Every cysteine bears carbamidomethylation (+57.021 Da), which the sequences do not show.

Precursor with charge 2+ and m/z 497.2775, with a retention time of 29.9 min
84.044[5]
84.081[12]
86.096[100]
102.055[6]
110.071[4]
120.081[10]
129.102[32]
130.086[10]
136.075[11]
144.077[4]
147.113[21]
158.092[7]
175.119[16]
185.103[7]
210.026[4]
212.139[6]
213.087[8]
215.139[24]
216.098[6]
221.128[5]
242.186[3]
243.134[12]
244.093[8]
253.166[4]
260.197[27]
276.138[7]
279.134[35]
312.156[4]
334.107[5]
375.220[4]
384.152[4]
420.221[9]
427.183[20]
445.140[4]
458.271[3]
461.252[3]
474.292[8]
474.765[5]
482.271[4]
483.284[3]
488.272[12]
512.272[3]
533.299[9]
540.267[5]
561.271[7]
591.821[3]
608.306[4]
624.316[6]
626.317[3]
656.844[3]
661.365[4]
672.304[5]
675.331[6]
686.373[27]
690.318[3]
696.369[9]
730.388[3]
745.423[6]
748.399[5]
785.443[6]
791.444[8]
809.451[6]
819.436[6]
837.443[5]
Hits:
1. (fo)-RIYLSSAR	80%
Observed mass: 992.540 Da
Peak labels: [(86.096, "immonium L/I"), (136.075, "immonium Y"), (158.092, "y(1)-NH3"), (175.119, "y(1)"), (185.103, "b(1)"), (420.221, "y(4)"), (461.252, "b(3)"), (488.272, "precursor-H2O++"), (533.299, "y(5)"), (661.365, "b(5)"), (696.369, "y(6)"), (730.388, "b(6)-H2O"), (748.399, "b(6)"), (791.444, "y(7)-H2O"), (809.451, "y(7)"), (819.436, "b(7)")]

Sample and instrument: Sample origin: Mus musculus. Recorded for this sample: material: keratinocytes; genotype: Cre-inducible TurboID-MAP3K1 transgenic. The peptides result from digestion with trypsin. Note that the data were acquired on Orbitrap Eclipse with HCD fragmentation.